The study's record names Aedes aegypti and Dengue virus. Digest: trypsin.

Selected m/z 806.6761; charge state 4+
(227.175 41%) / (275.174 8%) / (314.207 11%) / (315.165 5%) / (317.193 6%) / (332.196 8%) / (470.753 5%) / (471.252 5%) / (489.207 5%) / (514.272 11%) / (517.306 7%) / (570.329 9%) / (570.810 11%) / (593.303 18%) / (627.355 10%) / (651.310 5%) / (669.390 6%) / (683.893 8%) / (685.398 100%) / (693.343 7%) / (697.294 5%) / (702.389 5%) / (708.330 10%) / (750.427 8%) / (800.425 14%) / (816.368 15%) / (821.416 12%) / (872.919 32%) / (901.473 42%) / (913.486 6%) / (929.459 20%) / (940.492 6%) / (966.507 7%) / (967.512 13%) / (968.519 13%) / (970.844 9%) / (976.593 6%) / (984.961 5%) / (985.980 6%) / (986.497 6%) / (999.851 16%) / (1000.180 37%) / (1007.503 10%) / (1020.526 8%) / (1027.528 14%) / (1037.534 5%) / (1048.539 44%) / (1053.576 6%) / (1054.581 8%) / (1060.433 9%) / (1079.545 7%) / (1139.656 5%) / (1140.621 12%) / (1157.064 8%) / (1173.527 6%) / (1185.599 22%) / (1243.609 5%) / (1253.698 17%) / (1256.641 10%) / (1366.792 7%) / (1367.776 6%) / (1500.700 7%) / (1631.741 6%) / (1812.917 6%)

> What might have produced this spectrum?
  LLSPVRVPNYNLIIMDEAHFTDPASIAAR (confidence 0.99)

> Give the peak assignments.
b2 227.175, b3 314.207, y3 317.193, internal-PNYN 489.207, y5 517.306, b10 2+ 570.329, y11 2+ 593.303, b11 2+ 627.355, b12 2+ 683.893, y7 685.398, y13 2+ 693.343, y8 800.425, y15 2+ 816.368, y16 2+ 872.919, y9 901.473, y17 2+ 929.459, b9 976.593, y27 3+ 999.851, y27 3+ M+1 1000.180, y28 3+ 1037.534, y10 1048.539, b10 1139.656, y11 1185.599, b11 1253.698, y12 1256.641, b12 1366.792, y14 1500.700, y15 1631.741

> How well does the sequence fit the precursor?
The error is -3.3 ppm relative to the theoretical m/z of 806.6788.

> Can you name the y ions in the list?
y3, y5, y7, y8, y9, y10, y11, y12, y13, y14, y15, y16, y17, y27 and y28.